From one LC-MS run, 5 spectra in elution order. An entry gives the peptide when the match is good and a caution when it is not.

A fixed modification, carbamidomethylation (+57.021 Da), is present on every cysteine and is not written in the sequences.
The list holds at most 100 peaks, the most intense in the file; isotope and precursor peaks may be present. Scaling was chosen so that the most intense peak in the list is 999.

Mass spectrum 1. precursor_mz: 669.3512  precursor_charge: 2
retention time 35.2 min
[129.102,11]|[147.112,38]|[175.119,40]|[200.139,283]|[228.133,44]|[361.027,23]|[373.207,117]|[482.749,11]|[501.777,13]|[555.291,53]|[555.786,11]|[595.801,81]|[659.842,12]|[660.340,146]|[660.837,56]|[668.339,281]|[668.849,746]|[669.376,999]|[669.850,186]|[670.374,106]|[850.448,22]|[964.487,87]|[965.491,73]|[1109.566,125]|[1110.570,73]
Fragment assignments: y1 +K at 147.11, y3 +PE at 373.21, y9 at 1109.57, y9(2+) at 555.29, b2 +NI at 228.13, b7 at 850.45, b8 +N at 964.49, b8(2+) at 482.75, b10(2+) +PE at 595.80, y1-H2O at 129.10, a2 at 200.14, prec-H2O(2+) at 659.84, prec-NH3(2+) at 660.34, prec(2+) at 668.85, prec-NH3(2+) M+1 at 660.84, b8 M+1 at 965.49, y9 M+1 at 1110.57
Peptide call: NISEIRHNPEK at M+1
Estimated confidence: leaning
Competing matches: none

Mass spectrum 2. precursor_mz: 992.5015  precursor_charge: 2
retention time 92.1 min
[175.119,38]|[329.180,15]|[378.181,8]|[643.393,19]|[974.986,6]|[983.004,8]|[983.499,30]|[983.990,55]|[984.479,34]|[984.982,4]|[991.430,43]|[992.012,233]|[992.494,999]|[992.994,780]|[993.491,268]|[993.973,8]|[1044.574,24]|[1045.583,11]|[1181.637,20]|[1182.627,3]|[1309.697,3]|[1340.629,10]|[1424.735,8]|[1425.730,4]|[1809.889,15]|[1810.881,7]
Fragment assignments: y1 +R at 175.12, y5 at 643.39, y9 at 1044.57, y10 +H at 1181.64, y11 +Q at 1309.70, y12 +D at 1424.74, b3 +SLQ at 329.18, b12 at 1340.63, prec-H2O(2+) at 983.00, prec-NH3(2+) at 983.50, prec(2+) at 992.01, y9 M+1 at 1045.58, y12 M+1 at 1425.73
Peptide call: SLQMVDQHGKTDNQLLR at M+1
Estimated confidence: leaning
Competing matches: SLQMVDQHGKSENQLLR at M+1, doubtful
The evidence is split between these peptides.

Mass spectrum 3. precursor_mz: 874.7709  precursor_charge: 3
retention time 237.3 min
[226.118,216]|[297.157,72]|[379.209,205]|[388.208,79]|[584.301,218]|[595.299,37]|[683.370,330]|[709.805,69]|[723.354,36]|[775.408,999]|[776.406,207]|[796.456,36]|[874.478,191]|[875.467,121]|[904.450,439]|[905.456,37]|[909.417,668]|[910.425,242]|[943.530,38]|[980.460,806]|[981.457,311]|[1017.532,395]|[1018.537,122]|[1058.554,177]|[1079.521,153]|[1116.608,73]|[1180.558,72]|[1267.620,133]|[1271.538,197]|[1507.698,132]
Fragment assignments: y4 at 595.30, y5 +Q at 723.35, y7 +GE at 909.42, y8 +A at 980.46, y9 +V at 1079.52, y10 +T at 1180.56, y11 +S at 1267.62, b7 at 584.30, b8 +V at 683.37, b9 +L at 796.46, b10 +F at 943.53, b11 +D at 1058.55, internal-PQ at 226.12, internal-PQA at 297.16, y7 M+1 at 910.43, y8 M+1 at 981.46
Peptide call: VGGAADLVLFDPQASTVAGEQWFSR at M+1
Estimated confidence: confident
Competing matches: none
Formula: C118H177N31O37
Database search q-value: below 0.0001
Order not shown by the fragments: V1-L7, P12-A14, G19-E20, W22-R25

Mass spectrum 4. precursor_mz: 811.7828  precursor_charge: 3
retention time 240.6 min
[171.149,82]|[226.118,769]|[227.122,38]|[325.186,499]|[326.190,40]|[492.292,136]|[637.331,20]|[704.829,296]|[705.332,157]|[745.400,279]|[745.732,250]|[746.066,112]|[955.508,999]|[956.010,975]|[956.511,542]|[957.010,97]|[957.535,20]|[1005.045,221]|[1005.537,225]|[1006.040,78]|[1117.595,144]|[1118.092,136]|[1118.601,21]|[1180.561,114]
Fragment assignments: y4 at 492.29, y18(2+) at 955.51, y19(2+) +V at 1005.05, y21(2+) +PQ at 1117.60, y21(3+) at 745.40, a2 at 171.15, internal-PQ at 226.12, internal-VPQ at 325.19, internal-PQ M+1 at 227.12, internal-VPQ M+1 at 326.19, y21(3+) M+1 at 745.73, y21(3+) M+2 at 746.07, y18(2+) M+1 at 956.01, y18(2+) M+2 at 956.51, y18(2+) M+3 at 957.01, y21(2+) M+1 at 1118.09, y21(2+) M+2 at 1118.60
Peptide call: VVPQVPAESADAALKHIVDGFLR at M+1
Estimated confidence: tentative
Competing matches: none

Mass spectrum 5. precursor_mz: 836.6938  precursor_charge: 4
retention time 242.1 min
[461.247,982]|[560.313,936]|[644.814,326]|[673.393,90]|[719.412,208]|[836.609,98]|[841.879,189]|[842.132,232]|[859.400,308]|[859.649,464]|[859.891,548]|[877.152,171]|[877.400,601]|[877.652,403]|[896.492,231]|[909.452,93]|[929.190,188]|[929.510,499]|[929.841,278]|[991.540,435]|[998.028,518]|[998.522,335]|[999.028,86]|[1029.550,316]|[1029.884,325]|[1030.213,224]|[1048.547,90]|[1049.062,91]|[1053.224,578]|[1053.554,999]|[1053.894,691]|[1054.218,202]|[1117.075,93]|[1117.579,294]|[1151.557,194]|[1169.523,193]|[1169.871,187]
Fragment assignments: y6 at 719.41, y17(2+) at 998.03, y18(2+) +T at 1048.55, y19(2+) +H at 1117.08, y24(3+) at 929.19, y26(3+) +DW at 1029.55, y27(3+) +A at 1053.22, y17(2+) M+1 at 998.52, y17(2+) M+2 at 999.03, y26(3+) M+1 at 1029.88, y26(3+) M+2 at 1030.21, y27(3+) M+1 at 1053.55, y27(3+) M+2 at 1053.89, y19(2+) M+1 at 1117.58
Peptide call: GQADWVNLLLHTPESDELQHLKVPTNFLK at M+1
Estimated confidence: fairly confident
Competing matches: none
Formula: C152H236N40O45
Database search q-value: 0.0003
Order not shown by the fragments: G1-Q2, D4-W5, V6-L10, P13-V23, P24-K29

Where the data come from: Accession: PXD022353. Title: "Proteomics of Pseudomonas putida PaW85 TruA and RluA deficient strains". The sample analysed here came from Pseudomonas putida KT2440. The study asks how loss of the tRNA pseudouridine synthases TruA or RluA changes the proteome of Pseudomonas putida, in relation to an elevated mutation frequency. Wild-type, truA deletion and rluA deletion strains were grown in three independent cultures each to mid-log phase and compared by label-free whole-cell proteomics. The sample: strain: PaW85 (KT2440 isogenic); material: whole cells; genotype: truA deletion; medium: M9 glucose + casamino acids; time: mid-log phase. Proteolysis was carried out with trypsin. Note that the instrument was LTQ Orbitrap XL.